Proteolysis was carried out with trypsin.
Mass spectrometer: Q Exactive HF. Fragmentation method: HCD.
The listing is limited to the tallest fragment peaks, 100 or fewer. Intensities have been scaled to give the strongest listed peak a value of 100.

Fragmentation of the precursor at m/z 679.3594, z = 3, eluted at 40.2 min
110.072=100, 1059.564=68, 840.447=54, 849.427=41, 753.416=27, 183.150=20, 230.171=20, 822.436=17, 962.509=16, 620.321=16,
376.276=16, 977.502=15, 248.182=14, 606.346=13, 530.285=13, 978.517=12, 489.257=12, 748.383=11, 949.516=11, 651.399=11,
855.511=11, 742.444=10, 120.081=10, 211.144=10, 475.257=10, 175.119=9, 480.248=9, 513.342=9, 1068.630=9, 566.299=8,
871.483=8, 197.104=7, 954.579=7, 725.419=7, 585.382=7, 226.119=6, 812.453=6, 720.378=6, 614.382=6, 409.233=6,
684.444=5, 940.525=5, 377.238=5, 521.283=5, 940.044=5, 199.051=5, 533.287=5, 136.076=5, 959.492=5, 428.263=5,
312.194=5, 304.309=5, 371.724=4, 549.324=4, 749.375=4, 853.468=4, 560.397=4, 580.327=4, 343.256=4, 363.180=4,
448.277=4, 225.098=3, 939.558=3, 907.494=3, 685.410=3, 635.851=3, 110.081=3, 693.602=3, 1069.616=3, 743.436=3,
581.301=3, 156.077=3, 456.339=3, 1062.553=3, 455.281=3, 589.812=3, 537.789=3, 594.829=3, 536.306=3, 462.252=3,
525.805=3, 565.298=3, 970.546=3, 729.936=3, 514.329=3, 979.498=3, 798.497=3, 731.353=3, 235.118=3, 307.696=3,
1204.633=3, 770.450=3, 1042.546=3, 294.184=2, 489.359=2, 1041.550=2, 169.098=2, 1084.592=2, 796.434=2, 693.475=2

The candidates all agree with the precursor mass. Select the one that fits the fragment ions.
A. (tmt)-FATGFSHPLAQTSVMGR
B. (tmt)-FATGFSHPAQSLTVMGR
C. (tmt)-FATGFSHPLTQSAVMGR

Answer C: (tmt)-FATGFSHPLTQSAVMGR.

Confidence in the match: 0.99
Peaks accounted for:
110.072 → imm(H)
120.081 → imm(F)
175.119 → y1
183.150 → internal PL-CO
197.104 → internal SH-CO
211.144 → internal PL
225.098 → internal SH
230.171 → intact tag
235.118 → internal HP
294.184 → internal PLT-H2O
312.194 → internal PLT
363.180 → y3
377.238 → b1
448.277 → b2
462.252 → y4
480.248 → b7-H2O²⁺
489.257 → b7²⁺
521.283 → y10-H2O²⁺
530.285 → y10²⁺
533.287 → y5
537.789 → b8²⁺
549.324 → b3
589.812 → y11-H2O²⁺
606.346 → b4
620.321 → y6
635.851 → b10-H2O²⁺
725.419 → a5
731.353 → y7-NH3
748.383 → y7
753.416 → b5
812.453 → a6
822.436 → b6-H2O
840.447 → b6
849.427 → y8
949.516 → a7
959.492 → b7-H2O
962.509 → y9
977.502 → b7
1041.550 → y10-H2O
1042.546 → y10-NH3
1059.564 → y10